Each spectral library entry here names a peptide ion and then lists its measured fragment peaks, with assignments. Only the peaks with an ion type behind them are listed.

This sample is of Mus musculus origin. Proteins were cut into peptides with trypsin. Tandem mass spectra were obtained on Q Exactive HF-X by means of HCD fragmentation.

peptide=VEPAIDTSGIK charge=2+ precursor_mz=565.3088
84.045 5 Imm-E-H2O
84.081 21 Imm-K-NH3
86.097 44 Imm-L/I
88.040 7 Imm-D
102.055 10 Imm-E
129.102 40 y1-H2O
130.086 15 y1-NH3
141.102 30 internal PA-CO
147.112 22 y1
169.097 37 internal PA
201.123 54 a2
229.118 34 b2
282.180 7 internal PAI
317.217 6 y3
397.207 6 b4
451.252 100 y9++
505.296 12 y5
620.324 22 y6
733.405 35 y7
804.444 25 y8
901.494 36 y9
Estimated confidence: secure

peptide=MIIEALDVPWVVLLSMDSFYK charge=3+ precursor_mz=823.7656
185.165 6 internal VL-CO
213.160 6 internal VL
217.137 49 a2
243.134 10 internal IE
245.132 34 b2
256.144 16 internal PW-CO
284.139 35 internal PW
310.176 21 y2
314.172 10 internal IEA
358.215 11 b3
383.208 28 internal VPW
429.196 7 internal EALD
457.243 11 y3
482.277 16 internal VPWV
487.259 11 b4
544.276 28 y4
558.296 18 b5
595.361 10 internal PWVVL
659.303 26 y5
671.379 10 b6
786.406 32 b7
790.343 28 y6
877.377 100 y7
885.475 59 b8
982.530 8 b9
990.460 80 y8
1103.545 48 y9
1168.610 15 b10
1202.613 40 y10
1267.680 8 b11
1301.686 12 y11
1584.811 12 y13
Estimated confidence: secure